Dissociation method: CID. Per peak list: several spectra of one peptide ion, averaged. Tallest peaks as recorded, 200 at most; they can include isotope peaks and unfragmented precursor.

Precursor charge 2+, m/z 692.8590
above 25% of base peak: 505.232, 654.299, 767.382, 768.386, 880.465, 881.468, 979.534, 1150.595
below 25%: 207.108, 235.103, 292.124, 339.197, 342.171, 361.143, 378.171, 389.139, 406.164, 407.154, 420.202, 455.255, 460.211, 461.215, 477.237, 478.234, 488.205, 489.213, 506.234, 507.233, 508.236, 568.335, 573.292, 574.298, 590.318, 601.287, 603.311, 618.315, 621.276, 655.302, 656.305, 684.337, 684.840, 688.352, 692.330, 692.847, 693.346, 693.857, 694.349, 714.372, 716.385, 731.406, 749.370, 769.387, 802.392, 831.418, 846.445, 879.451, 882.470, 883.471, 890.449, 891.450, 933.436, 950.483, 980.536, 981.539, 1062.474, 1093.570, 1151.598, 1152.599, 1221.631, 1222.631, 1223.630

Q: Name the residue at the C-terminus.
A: K, that is, lysine.

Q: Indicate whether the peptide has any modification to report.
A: No modifications to list.

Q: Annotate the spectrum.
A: 420.202 [y4] | 507.233 [y5 +S] | 654.299 [y6 +F] | 767.382 [y7 +I] | 880.465 [y8 +I] | 979.534 [y9 +V] | 1093.570 [y10 +N] | 1150.595 [y11 +G] | 1221.631 [y12 +A] | 235.103 [b2 +YA] | 292.124 [b3 +G] | 406.164 [b4 +N] | 505.232 [b5 +V] | 618.315 [b6 +I] | 749.370 [y7-H2O] | 389.139 [b4-NH3] | 488.205 [b5-NH3] | 601.287 [b6-NH3] | 714.372 [b7-NH3] | 207.108 [a2] | 378.171 [a4] | 477.237 [a5] | 590.318 [a6] | 684.337 [prec-NH3²⁺] | 692.847 [prec²⁺] | 342.171 [AGNV internal] | 478.234 [a5 iso1] | 489.213 [b5-NH3 iso1] | 506.234 [b5 iso1] | 508.236 [y5 iso1] | 655.302 [y6 iso1] | 656.305 [y6 iso2] | 684.840 [prec-NH3²⁺ iso1] | 693.346 [prec²⁺ iso1] | 693.857 [prec²⁺ iso2] | 694.349 [prec²⁺ iso3] | 768.386 [y7 iso1] | 769.387 [y7 iso2] | 881.468 [y8 iso1] | 882.470 [y8 iso2] | 883.471 [y8 iso3] | 980.536 [y9 iso1] | 981.539 [y9 iso2] | 1151.598 [y11 iso1] | 1152.599 [y11 iso2] | 1222.631 [y12 iso1] | 1223.630 [y12 iso2]

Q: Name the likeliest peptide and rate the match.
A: YAGNVIIFSSDAK
Match confidence: secure
Alternatives: n/a

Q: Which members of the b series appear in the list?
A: b2, b3, b4, b5 and b6.

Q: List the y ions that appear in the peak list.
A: y4, y5, y6, y7, y8, y9, y10, y11 and y12.

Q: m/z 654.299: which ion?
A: Peak at m/z 654.299, assigned y6: the last 6 residues (FSSDAK), charge 1+.